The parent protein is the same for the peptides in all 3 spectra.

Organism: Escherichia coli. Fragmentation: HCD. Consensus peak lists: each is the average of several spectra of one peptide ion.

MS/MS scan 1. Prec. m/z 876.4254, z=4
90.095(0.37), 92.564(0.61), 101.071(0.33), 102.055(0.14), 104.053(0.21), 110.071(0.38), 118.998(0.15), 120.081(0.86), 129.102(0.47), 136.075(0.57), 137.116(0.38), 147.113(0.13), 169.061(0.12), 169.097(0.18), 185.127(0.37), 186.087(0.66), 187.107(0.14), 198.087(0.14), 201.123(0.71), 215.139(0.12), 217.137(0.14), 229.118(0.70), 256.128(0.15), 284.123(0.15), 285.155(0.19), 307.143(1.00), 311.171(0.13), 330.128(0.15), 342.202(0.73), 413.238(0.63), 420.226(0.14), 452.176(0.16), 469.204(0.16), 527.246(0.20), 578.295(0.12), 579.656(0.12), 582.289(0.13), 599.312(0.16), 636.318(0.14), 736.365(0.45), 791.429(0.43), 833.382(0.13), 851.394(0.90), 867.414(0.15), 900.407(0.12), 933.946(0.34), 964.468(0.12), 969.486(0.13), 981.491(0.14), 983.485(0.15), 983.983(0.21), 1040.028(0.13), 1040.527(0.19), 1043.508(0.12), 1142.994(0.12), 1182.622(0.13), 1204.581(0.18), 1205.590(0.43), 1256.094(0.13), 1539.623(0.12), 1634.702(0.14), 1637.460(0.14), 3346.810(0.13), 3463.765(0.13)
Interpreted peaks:
y(1) +K	147.113
y(2) +C(+57.02)	307.143
y(3) +L	420.226
y(5) +GT	578.295
y(7) +TG	736.365
y(8) +D	851.394
y(9) +I	964.468
b(2) +AN	186.087
b(3) +V	285.155
b(6) +SQV	599.312
b(8) +MH	867.414
b(18)++	933.946
b(19)++ +V	983.485
b(20)++ +L	1040.028
b(23)++ +VDD	1204.581
y(1)-H2O	129.102
y(8)-H2O	833.382
b(2)-NH3	169.061
b(6)-NH3	582.289
int VDD	330.128
immonium Q	101.071
immonium M	104.053
immonium H	110.071
b(19)++ isotope	983.983
b(20)++ isotope	1040.527
Proposed peptides:
  ANVSQVMHIIGDVAGRDCVLVDDMIDTGGTLC(+57.02)K	99%

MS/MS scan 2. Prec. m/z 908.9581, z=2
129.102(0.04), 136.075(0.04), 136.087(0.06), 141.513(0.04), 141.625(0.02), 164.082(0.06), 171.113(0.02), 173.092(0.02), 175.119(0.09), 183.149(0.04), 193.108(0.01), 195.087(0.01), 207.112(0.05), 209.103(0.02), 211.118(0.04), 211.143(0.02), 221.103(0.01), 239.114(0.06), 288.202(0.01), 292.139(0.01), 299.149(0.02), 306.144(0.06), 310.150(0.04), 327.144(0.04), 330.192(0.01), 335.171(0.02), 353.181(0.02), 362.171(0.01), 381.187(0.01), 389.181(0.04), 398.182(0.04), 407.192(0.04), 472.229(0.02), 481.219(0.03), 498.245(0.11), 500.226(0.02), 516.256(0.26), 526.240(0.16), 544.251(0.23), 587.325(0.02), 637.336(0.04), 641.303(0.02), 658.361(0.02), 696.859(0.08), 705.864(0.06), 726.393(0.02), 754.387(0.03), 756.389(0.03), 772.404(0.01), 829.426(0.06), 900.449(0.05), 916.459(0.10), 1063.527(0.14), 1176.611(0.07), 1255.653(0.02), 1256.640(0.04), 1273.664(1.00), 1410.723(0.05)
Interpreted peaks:
y(1) +R	175.119
y(2) +L	288.202
y(5) +ANN	587.325
y(6) +A	658.361
y(7) +N	772.404
y(8) +G	829.426
y(9) +S	916.459
y(10) +F	1063.527
y(11) +I	1176.611
y(12) +P	1273.664
y(12)++	637.336
y(13) +H	1410.723
y(13)++	705.864
y(14)++ +T	756.389
b(3) +AYA	306.144
b(4) +T	407.192
b(5) +H	544.251
b(6) +P	641.303
b(7) +I	754.387
y(12)-H2O	1255.653
y(12)-NH3	1256.640
y(13)-H2O++	696.859
b(4)-H2O	389.181
b(5)-H2O	526.240
a(2)	207.112
a(5)	516.256
a(7)	726.393
precursor-NH3++	900.449
int AT	173.092
int PI-CO	183.149
int TH-CO	211.118
int PI	211.143
int TH-H2O	221.103
int TH	239.114
int ATH-H2O	292.139
int ATH	310.150
immonium Y	136.075
Proposed peptides:
  AYATHPIFSGNAANNLR	99%

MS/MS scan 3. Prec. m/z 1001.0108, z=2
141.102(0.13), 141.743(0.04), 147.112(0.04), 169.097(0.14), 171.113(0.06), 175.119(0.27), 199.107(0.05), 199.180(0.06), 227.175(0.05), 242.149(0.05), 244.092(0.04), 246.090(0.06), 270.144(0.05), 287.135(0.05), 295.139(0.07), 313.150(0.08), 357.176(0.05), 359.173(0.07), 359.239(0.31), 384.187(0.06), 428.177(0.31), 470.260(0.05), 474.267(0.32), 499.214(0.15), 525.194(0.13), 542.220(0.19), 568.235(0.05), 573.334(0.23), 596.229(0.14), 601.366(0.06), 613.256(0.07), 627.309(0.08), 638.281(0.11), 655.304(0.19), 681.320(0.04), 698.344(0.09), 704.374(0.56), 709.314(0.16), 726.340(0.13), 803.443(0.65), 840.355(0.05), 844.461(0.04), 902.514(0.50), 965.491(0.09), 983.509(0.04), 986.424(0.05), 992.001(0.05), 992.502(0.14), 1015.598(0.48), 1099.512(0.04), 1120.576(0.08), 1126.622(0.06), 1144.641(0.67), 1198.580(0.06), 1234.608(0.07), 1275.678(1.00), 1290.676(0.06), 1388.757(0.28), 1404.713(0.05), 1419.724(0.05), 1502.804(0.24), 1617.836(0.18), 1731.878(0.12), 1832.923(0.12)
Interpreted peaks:
y(1) +R	175.119
y(3) +AL	359.239
y(4) +D	474.267
y(5) +V	573.334
y(6) +M	704.374
y(7) +V	803.443
y(8) +V	902.514
y(9) +L	1015.598
y(10) +E	1144.641
y(11) +M	1275.678
y(12) +L	1388.757
y(13) +N	1502.804
y(14) +D	1617.836
y(15) +N	1731.878
y(16) +T	1832.923
y(17)++ +P	965.491
b(2) +AP	169.097
b(3) +T	270.144
b(4) +N	384.187
b(5) +D	499.214
b(6) +N	613.256
b(7) +L	726.340
b(9) +ME	986.424
b(10) +L	1099.512
b(11) +V	1198.580
y(10)-H2O	1126.622
b(6)-NH3	596.229
b(7)-NH3	709.314
b(8)-NH3	840.355
a(2)	141.102
a(3)	242.149
a(7)	698.344
precursor-H2O++	992.001
precursor-NH3++	992.502
int PT-CO	171.113
int PT	199.107
int PTN-H2O	295.139
int PTN	313.150
int NLM	359.173
int PTND	428.177
int PTNDN	542.220
int PTNDNL	655.304
Proposed peptides:
  APTNDNLMELVVMVDALR	99%

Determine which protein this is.
Ribose-phosphate pyrophosphokinase (prs, P0A717).

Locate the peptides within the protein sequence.
APTNDNLMELVVMVDALR (61-78), ANVSQVMHIIGDVAGRDCVLVDDMIDTGGTLCK (199-231), AYATHPIFSGNAANNLR (246-262).

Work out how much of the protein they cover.
Of 315 residues, they cover 68 (22%).